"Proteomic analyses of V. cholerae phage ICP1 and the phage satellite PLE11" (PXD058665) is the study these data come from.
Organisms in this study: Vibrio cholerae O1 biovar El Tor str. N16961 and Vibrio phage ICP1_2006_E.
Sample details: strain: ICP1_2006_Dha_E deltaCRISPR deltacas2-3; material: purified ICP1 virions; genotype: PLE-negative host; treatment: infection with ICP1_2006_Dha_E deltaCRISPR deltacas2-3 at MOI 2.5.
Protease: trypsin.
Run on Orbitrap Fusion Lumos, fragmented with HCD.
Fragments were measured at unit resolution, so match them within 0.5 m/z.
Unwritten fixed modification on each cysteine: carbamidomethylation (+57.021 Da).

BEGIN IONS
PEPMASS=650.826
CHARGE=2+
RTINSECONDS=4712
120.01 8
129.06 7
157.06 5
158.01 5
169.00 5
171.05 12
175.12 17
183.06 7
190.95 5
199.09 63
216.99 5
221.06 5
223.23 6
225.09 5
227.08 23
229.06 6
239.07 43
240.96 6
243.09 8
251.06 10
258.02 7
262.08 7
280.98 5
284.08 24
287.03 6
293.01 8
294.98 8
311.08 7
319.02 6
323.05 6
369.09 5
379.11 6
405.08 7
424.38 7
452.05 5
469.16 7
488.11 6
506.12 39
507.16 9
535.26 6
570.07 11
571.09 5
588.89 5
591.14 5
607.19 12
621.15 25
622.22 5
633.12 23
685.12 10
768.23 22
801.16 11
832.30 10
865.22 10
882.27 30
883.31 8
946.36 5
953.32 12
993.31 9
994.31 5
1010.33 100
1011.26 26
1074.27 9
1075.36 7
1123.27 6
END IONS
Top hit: LLGANFDTFM(ox)R
Match confidence: 0.99
Elemental formula: C58H89N15O17S | Calculated mass: 1299.6282 Da | Share of listed intensity explained: 25% | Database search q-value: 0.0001 | Source protein: Uncharacterized protein ORF76 (ORF76, F1D198) | Measured neutral mass: 1299.637 Da
Labelled peaks: {"120.01": "immonium F", "157.06": "y1-H2O", "158.01": "y1-NH3", "175.12": "y1", "199.09": "a2", "227.08": "b2", "284.08": "b3", "570.07": "y4", "571.09": "y4 M+1", "685.12": "y5", "832.30": "y6 or b8", "946.36": "y7", "1074.27": "y9", "1075.36": "y9 M+1"}